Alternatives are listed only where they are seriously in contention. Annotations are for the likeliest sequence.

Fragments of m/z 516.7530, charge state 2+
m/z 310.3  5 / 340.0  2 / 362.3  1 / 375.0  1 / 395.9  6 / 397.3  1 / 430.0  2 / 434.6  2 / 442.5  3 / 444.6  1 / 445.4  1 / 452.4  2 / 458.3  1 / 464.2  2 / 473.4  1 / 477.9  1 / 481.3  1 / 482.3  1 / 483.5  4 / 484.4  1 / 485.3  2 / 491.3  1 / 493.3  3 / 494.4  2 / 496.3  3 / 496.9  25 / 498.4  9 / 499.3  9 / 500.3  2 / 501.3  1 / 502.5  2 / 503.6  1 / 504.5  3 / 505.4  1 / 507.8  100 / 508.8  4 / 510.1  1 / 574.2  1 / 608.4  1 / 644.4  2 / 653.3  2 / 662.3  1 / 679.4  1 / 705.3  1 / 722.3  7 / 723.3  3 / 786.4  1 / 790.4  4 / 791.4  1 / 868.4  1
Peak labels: 653.3 y5 | 790.4 y6 | 395.9 y6^2 | 452.4 y7^2 | 507.8 prec-H2O^2 | 791.4 y6 isotope
Match: EIHEFTEK
Conf.: strong
Alternatives: none
Calculated monoisotopic mass: 1031.4924 Da | Precursor mass error: -0.9 ppm | Share of listed intensity explained: 49% | Bonds covered: 3 of 7 | Measured neutral mass: 1031.491 Da | Order not shown by the fragments: E4-K8

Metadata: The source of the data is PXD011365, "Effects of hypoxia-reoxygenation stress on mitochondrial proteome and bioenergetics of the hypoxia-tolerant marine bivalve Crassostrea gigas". Source organism: Magallana gigas. Proteins were subjected to digestion with trypsin. The fragment scans are low resolution (about ±0.5 m/z).